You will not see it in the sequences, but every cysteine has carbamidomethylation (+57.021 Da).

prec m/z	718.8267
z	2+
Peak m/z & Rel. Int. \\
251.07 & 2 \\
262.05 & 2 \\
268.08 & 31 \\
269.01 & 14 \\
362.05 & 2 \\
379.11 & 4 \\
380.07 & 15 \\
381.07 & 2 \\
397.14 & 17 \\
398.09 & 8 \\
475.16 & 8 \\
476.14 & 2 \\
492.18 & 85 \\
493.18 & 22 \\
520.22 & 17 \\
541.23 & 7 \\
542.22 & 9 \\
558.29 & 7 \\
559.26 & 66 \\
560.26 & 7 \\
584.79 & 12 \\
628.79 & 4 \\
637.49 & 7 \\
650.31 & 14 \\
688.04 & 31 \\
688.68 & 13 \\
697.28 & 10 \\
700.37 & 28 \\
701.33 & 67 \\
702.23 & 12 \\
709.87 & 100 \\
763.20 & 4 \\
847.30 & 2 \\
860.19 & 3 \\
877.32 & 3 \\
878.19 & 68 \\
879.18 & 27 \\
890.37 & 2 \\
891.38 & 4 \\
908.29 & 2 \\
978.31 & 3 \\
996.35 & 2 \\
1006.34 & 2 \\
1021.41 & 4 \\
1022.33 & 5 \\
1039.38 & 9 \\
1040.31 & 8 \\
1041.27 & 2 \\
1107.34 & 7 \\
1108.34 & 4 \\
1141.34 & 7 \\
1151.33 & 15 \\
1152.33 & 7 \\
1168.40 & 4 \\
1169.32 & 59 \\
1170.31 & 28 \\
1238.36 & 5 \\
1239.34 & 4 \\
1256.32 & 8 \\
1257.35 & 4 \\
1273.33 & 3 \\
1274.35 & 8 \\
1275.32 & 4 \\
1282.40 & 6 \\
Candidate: HMEMYADR(+6.02)ESR(+6.02) 99%
Error: +0.9 ppm; Matched intensity: 62%; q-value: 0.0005; Protein's organism: Homo sapiens; Neutral mass: 1435.639 Da; Order not shown by the fragments: Y5-A6
Fragment annotation: y2+ (268.08), y3+ (397.14), y4+ (559.26), y7+ (908.29), y8+ (1039.38), y8++ (520.22), y9+ (1168.40), y9++ (584.79), y10++ (650.31), b2+ (269.01), b3+ (398.09), b6+ (763.20), b7+ (878.19), b8+ (1040.31), b9+ (1169.32), b10+ (1256.32), y3-H2O+ (379.11), y4-H2O+ (541.23), y4-NH3+ (542.22), y7-H2O+ (890.37), y7-NH3+ (891.38), y8-H2O+ (1021.41), y10-NH3+ (1282.40), b7-H2O+ (860.19), b9-H2O+ (1151.33), b10-H2O+ (1238.36), b3-H2O+ or y3-NH3+ (380.07), precursor-H2O++ (709.87), y4+ isotope (560.26), b7+ isotope (879.18), b8+ isotope (1041.27), b9+ isotope (1170.31), b10+ isotope (1257.35)

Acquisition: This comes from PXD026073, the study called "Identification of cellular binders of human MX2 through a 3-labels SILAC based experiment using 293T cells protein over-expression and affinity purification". The analysed material came from Homo sapiens. SILAC-labelled 293T cells transfected with tagged constructs; streptavidin affinity purification; pooled samples on SDS-PAGE, in-gel trypsin digestion; nanoLC C18 reversed phase, Orbitrap Velos Pro, data-dependent Top20 CID. Sample details: strain: 293T; material: cell lysate; extract: streptavidin affinity purification. enzyme=trypsin. Data were collected on LTQ Orbitrap Velos. Fragment m/z values are accurate only to about 0.5.